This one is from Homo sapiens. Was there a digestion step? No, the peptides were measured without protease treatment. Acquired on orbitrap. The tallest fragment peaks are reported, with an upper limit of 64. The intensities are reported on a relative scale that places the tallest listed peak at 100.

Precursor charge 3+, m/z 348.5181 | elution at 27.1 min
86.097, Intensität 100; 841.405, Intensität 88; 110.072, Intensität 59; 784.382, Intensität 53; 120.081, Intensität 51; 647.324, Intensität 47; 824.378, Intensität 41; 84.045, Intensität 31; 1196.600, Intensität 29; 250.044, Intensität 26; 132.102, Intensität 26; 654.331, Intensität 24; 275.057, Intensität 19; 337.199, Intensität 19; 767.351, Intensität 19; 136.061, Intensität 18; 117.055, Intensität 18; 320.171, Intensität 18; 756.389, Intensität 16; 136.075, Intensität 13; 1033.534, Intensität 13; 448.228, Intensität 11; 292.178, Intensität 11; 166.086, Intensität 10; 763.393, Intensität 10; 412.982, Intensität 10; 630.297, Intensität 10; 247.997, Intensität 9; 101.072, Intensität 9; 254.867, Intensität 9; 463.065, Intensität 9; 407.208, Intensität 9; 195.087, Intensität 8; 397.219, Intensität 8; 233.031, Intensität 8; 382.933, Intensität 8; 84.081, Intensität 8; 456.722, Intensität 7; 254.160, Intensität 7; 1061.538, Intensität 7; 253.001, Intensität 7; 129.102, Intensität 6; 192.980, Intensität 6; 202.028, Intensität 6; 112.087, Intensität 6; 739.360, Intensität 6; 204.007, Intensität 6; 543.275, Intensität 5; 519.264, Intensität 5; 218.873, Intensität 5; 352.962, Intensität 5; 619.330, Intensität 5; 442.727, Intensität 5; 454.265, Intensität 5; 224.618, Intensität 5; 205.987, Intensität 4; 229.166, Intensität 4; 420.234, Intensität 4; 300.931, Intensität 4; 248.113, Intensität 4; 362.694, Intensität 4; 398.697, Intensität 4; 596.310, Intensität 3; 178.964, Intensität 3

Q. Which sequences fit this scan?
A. RYQAQHGAL, near certain

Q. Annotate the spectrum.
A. {"immonium Q-NH3": 84.045, "immonium L/I": 86.097, "immonium Q": 101.072, "immonium H": 110.072, "immonium R-NH3": 112.087, "y1": 132.102, "immonium Y": 136.075, "internal HG": 195.087, "b3++": 224.618, "a2": 292.178, "b2": 320.171, "y7++": 362.694, "y4": 397.219, "a3": 420.234, "b3": 448.228, "b8++": 456.722, "b4": 519.264, "y6": 596.310, "a5": 619.330, "b5-NH3": 630.297, "b5": 647.324, "a6": 756.389, "b6-NH3": 767.351, "b6": 784.382, "b7-NH3": 824.378, "b7": 841.405}

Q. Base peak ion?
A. The m/z 86.097 peak is immonium L/I, meaning the immonium ion of leucine or isoleucine.